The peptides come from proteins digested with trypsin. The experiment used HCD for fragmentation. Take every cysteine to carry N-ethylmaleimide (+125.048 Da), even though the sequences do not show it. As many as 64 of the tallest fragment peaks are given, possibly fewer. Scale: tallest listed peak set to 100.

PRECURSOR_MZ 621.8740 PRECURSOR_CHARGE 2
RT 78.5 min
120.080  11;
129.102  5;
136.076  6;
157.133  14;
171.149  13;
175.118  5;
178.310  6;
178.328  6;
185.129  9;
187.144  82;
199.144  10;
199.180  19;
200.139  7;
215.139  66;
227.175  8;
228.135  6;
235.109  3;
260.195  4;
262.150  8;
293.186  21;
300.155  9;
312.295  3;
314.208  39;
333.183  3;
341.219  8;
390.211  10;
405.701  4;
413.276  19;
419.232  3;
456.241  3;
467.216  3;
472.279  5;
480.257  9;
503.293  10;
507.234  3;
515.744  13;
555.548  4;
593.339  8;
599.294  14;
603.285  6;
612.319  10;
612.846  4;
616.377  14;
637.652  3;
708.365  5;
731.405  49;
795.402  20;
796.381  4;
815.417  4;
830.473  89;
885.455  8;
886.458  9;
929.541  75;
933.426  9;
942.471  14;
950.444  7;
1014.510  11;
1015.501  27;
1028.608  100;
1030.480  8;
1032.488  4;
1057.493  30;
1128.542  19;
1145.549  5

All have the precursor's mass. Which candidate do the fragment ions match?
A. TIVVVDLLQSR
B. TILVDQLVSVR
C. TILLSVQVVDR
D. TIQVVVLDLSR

(A)

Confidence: 99%
Ion assignments: 1028.608: y9, 830.473: y7, 187.144: a2, 929.541: y8, 215.139: b2, 731.405: y6, 314.208: b3, 413.276: b4, 199.180: internal-LL-CO, 616.377: y5, 171.149: internal-VV-CO, 199.144: internal-VV, 503.293: y4, 390.211: y3, 262.150: y2, 227.175: internal-LL, 175.118: y1